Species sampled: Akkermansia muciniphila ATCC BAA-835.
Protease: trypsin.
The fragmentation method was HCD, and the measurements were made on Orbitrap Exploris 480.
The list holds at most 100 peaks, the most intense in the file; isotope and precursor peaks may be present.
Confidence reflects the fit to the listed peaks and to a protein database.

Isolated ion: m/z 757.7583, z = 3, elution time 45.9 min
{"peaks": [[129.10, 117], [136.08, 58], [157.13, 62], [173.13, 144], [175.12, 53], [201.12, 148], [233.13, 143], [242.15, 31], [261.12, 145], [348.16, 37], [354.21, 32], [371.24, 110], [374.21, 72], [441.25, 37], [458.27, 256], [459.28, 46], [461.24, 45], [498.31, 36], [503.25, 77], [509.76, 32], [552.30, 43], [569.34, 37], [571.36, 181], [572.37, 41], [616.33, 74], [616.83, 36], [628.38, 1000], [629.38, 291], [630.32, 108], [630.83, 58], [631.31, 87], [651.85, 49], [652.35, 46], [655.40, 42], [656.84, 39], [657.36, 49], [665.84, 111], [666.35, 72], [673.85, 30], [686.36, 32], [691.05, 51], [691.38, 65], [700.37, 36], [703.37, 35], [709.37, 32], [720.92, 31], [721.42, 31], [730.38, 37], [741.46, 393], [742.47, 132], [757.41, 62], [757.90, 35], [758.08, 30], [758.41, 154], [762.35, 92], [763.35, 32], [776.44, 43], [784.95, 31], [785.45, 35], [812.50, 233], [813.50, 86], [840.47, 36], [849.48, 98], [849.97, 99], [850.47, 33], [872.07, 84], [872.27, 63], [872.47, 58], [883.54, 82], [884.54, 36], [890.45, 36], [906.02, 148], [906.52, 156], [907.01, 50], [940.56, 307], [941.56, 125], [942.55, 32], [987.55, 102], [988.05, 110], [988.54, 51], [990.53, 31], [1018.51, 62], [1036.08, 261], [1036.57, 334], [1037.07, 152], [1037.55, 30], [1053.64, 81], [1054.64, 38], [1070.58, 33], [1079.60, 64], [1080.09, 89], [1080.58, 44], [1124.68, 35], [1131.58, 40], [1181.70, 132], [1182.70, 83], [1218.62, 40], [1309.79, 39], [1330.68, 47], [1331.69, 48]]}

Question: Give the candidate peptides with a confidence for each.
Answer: ISPYLEQMKGALGAALGISPVR - 99%

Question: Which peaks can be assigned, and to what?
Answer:
- y6, 628.38
- y7, 741.46
- y20 2+ 13C, 1036.57
- y10, 940.56
- y6 13C, 629.38
- y20 2+, 1036.08
- y4, 458.27
- y8, 812.50
- y5, 571.36
- y18 2+ 13C, 906.52
- y20 2+ 13C2, 1037.07
- b2, 201.12
- y18 2+, 906.02
- int(PY), 261.12
- a2, 173.13
- int(PY-CO), 233.13
- y7 13C, 742.47
- y13, 1181.70
- y10 13C, 941.56
- y3, 371.24
- y19 2+ 13C, 988.05
- y19 2+, 987.55
- y17 2+ 13C, 849.97
- y17 2+, 849.48
- int(PYLEQM), 762.35
- int(PYLEQ), 631.31
- y8 13C, 813.50
- y13 13C, 1182.70
- y9, 883.54
- y11, 1053.64
- int(PYLE), 503.25
- int(PYL), 374.21
- y20 3+ 13C, 691.38
- y21 2+, 1079.60
- Y immonium, 136.08
- y1, 175.12
- y20 3+, 691.05
- y19 2+ 13C2, 988.54
- y18 2+ 13C2, 907.01
- y4 13C, 459.28
- b4, 461.24
- y16-NH3 2+, 776.44
- y14 2+, 655.40
- b11, 1218.62
- y14, 1309.79
- y11 13C, 1054.64
- b14 2+, 730.38
- y4-NH3, 441.25
- int(SPY), 348.16
- y17-H2O 2+, 840.47
- y9 13C, 884.54
- b6, 703.37
- y12, 1124.68
- y16 2+ 13C, 785.45
- y17 2+ 13C2, 850.47
- y21-H2O 2+, 1070.58
- y3-NH3, 354.21
- b13-NH3 2+, 686.36
- int(PYLEQM) 13C, 763.35
- y15 2+ 13C, 721.42
- b20-H2O 2+, 990.53
- y16 2+, 784.95
- int(GAL), 242.15
- y15 2+, 720.92